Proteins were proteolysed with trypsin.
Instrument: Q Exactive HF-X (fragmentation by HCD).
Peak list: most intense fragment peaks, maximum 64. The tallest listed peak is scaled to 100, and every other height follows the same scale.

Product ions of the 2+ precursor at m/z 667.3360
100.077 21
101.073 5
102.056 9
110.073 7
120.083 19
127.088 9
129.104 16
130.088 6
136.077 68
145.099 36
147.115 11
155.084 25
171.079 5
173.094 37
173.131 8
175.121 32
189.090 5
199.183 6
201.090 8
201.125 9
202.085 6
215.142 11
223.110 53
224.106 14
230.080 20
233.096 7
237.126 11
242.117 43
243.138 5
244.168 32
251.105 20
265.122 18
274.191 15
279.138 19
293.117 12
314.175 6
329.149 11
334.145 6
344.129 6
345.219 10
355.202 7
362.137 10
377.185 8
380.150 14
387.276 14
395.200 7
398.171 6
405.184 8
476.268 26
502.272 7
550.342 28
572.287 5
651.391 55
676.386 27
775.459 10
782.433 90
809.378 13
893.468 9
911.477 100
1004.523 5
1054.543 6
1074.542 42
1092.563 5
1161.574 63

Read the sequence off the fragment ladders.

Precursor (2+) at m/z 667.3360: neutral mass 1332.657 Da.

y ions, from the C-terminus, starting at water plus a proton (19.018):
y1 175.121: +156.103 = R
y2 274.191: +99.070 = V
y3 387.276: +113.085 = L/I
y4 550.342: +163.066 = Y
y5 651.391: +101.049 = T
y6 782.433: +131.042 = M
y7 911.477: +129.044 = E
y8 1074.542: +163.065 = Y
y9 1161.574: +87.032 = S
Taking the last y ion from MH+ leaves 172.09 = possibly A + T (order not shown)

These singly charged ions give only part of the sequence: <172.09>SYEMTYLVR. L is written for L/I.

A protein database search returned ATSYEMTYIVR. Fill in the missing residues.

The gap of 172.09 is AT, calculated 172.085.
Calculated mass 1332.638 Da; observed 1332.657 Da.

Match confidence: 0.99
Fragment ions: 175.121 (y1+), 274.191 (y2+), 387.276 (y3+), 550.342 (y4+), 651.391 (y5+), 782.433 (y6+), 911.477 (y7+), 1074.542 (y8+), 1161.574 (y9+), 173.094 (b2+), 893.468 (y7-H2O+), 572.287 (y9-H2O++), 155.084 (b2-H2O+), 242.117 (b3-H2O+), 405.184 (b4-H2O+), 145.099 (a2+), 171.079 (int. TS-H2O), 189.090 (int. TS), 223.110 (int. SY-CO), 233.096 (int. SY-H2O), 237.126 (int. TY-CO), 251.105 (int. SY), 265.122 (int. TY), 293.117 (int. YE), 362.137 (int. SYE-H2O), 380.150 (int. SYE), 102.056 (imm. E), 136.077 (imm. Y)